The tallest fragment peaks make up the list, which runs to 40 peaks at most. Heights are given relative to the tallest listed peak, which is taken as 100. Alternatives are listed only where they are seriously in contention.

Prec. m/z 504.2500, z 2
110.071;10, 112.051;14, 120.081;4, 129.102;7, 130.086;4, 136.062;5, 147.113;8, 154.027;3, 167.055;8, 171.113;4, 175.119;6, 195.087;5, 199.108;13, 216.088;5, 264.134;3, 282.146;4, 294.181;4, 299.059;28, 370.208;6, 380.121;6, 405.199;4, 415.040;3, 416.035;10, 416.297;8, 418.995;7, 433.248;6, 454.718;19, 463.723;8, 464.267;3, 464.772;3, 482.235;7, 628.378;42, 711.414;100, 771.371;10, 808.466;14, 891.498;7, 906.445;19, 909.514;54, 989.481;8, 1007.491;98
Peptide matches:
#1 TPT(+79.97)PDKLR: 0.98
Monoisotopic mass: 1006.4849 Da | Mass error: +0.6 ppm | Explained intensity: 55% | Bonds covered: 5 of 7 | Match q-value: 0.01 | Protein match: CCR4-NOT transcription complex subunit 1 (A0A913YFB7) | Order not fixed by the main ion series: P4-D5, K6-L7
Fragment annotation: y(1)+ (175.119) | y(3)+ (416.297) | y(5)+ (628.378) | y(6)++ (405.199) | y(7)+ (906.445) | b(2)+ (199.108) | b(3)+ (380.121) | y(6)-H3PO4+ (711.414) | y(7)-H3PO4+ (808.466) | b(3)-H3PO4+ (282.146) | a(2)+ (171.113) | p+ (1007.491)

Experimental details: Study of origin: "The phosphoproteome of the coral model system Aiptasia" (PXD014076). The analysed material came from Exaiptasia diaphana. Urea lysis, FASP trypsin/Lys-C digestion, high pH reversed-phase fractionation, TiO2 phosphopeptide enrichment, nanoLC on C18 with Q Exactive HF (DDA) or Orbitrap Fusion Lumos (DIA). Recorded for this sample: material: whole anemones; extract: TiO2 phosphopeptide enrichment after high pH fractionation. Protease for the digest: trypsin. Multiply charged fragments may be listed at their singly charged m/z, since the data were charge-deconvoluted.